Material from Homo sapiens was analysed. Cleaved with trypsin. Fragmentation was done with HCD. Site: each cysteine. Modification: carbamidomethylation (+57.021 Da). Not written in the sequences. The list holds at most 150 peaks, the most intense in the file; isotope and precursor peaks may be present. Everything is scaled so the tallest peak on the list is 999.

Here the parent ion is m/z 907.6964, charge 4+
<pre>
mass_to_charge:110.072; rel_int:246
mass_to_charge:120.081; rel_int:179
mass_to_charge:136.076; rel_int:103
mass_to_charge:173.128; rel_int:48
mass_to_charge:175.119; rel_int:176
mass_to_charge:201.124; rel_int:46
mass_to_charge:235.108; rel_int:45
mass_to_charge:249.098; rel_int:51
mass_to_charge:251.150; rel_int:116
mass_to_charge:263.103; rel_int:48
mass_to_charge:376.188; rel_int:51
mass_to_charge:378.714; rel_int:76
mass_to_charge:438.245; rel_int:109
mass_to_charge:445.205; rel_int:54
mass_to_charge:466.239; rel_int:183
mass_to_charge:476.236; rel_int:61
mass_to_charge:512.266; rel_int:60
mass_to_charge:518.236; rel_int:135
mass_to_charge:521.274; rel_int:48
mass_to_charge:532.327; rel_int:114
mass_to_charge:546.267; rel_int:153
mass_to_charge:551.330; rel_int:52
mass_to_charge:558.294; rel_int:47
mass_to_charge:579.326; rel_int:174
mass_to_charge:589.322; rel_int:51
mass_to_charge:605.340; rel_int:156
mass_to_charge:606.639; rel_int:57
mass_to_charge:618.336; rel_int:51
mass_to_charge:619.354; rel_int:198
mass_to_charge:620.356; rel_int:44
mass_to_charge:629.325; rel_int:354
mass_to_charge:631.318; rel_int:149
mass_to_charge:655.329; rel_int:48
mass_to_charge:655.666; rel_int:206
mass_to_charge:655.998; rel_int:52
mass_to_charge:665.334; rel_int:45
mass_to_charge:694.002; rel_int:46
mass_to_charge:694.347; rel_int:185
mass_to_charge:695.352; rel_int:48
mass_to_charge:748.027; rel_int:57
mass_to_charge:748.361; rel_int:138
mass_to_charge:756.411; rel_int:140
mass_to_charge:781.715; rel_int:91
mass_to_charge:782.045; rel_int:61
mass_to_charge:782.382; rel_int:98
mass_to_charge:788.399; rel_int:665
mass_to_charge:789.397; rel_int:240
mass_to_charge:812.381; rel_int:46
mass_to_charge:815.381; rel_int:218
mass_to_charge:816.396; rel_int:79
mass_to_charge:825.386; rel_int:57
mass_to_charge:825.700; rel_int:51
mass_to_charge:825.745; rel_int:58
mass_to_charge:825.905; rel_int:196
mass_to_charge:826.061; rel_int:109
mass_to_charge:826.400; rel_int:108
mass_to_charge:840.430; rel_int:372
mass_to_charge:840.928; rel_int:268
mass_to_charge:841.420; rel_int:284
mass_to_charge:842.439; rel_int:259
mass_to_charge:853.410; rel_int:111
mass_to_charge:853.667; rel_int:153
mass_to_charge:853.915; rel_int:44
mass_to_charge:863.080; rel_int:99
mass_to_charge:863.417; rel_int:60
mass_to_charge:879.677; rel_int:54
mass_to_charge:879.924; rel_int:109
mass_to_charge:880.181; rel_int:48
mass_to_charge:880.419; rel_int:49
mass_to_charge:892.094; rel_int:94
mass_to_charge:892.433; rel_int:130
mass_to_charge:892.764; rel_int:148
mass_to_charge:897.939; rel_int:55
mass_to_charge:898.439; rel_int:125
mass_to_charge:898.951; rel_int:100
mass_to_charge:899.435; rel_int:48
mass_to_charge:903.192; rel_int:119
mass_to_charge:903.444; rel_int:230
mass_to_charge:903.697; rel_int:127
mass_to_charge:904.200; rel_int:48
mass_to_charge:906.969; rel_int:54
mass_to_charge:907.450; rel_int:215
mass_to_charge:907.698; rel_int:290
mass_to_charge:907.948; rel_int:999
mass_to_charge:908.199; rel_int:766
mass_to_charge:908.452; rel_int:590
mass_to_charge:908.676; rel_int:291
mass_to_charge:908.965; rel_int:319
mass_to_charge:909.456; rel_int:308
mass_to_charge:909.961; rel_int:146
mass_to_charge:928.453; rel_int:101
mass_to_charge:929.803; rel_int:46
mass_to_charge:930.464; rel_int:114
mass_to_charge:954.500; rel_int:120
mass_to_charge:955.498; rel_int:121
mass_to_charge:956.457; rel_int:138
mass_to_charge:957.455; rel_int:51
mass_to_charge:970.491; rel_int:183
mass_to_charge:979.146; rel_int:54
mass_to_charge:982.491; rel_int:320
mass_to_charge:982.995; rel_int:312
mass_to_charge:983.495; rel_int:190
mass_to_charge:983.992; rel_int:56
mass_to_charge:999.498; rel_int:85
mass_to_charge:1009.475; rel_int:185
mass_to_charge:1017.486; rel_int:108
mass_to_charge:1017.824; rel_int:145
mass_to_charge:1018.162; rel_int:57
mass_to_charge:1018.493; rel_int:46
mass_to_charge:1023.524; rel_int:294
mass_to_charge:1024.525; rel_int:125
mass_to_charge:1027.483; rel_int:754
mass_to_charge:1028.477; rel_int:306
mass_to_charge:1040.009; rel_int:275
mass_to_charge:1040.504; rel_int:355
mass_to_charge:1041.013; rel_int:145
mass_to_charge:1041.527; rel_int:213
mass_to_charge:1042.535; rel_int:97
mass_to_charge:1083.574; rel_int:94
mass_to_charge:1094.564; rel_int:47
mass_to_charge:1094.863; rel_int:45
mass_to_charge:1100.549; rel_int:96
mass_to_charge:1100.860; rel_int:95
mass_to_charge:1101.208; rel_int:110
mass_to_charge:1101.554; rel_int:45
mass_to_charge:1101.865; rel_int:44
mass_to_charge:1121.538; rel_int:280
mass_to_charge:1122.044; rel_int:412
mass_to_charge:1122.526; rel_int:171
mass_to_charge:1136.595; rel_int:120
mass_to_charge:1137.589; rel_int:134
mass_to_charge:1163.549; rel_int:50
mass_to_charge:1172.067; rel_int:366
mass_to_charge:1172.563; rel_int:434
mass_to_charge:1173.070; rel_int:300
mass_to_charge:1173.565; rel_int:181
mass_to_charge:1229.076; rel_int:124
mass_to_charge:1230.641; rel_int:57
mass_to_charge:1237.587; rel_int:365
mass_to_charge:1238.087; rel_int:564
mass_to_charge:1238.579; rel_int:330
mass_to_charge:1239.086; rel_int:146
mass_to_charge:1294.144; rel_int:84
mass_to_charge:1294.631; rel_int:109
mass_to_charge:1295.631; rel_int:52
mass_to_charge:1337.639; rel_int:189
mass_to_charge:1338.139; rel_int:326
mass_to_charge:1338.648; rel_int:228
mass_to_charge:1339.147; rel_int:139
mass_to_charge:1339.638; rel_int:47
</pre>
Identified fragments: y1 175.119, y4 532.327, y5 619.354, y6 756.411, y6++ 378.714, y15++ 840.430, y17++ 982.491, y17+++ 655.329, y18++ 1040.009, y19++ 1121.538, y19+++ 748.027, y20++ 1172.067, y20+++ 781.715, y21++ 1237.587, y21+++ 825.386, y22++ 1294.144, y22+++ 863.080, y23++ 1337.639, y23+++ 892.094, y24+++ 929.803, y28+++ 1100.549, b2 201.124, b4 466.239, b5 579.326, b6 694.347, b7 841.420, b8 954.500, b9 1041.527, b9++ 521.274, b21+++ 826.061, y20-NH3++ 1163.549, y21-NH3++ 1229.076, b9-H2O 1023.524, b9-H2O++ 512.266, b10-H2O 1136.595, b10-NH3 1137.589, b15-NH3++ 897.939, a2 173.128, a4 438.245, a5 551.330, precursor-H2O++++ 903.192, precursor-NH3++++ 903.444, precursor++++ 907.698, int. DF-CO 235.108, int. HL 251.150, int. DF 263.103, int. LDF 376.188, immonium H 110.072, immonium F 120.081, immonium Y 136.076, y5 isotope 620.356, b6 isotope 695.352, y19+++ isotope 748.361, y20+++ isotope 782.045, y20+++ 2nd isotope 782.382, b21+++ isotope 826.400, y15++ isotope 840.928, y22+++ isotope 863.417, y23+++ isotope 892.433, y23+++ 2nd isotope 892.764, precursor-NH3++++ isotope 903.697, precursor++++ isotope 907.948, precursor++++ 2nd isotope 908.199, precursor++++ 3rd isotope 908.452, b8 isotope 955.498, y17++ isotope 982.995, y17++ 2nd isotope 983.495, y17++ 3rd isotope 983.992, b9-H2O isotope 1024.525, y18++ isotope 1040.504, y18++ 2nd isotope 1041.013, b9 isotope 1042.535, y19++ isotope 1122.044, y20++ isotope 1172.563, y20++ 2nd isotope 1173.070, y20++ 3rd isotope 1173.565, y21++ isotope 1238.087, y21++ 2nd isotope 1238.579, y21++ 3rd isotope 1239.086, y23++ isotope 1338.139, y23++ 2nd isotope 1338.648, y23++ 3rd isotope 1339.147
Sequence: ISQHLDFISIMTYDFHGAWRGTTGHHSPLFR - very strong, 99%
Formula: C166H239N47O44S
Monoisotopic mass: 3626.7630 Da
Mass error: -1.8 ppm
Matched intensity: 63%
Species: Homo sapiens
Precursor neutral mass: 3626.756 Da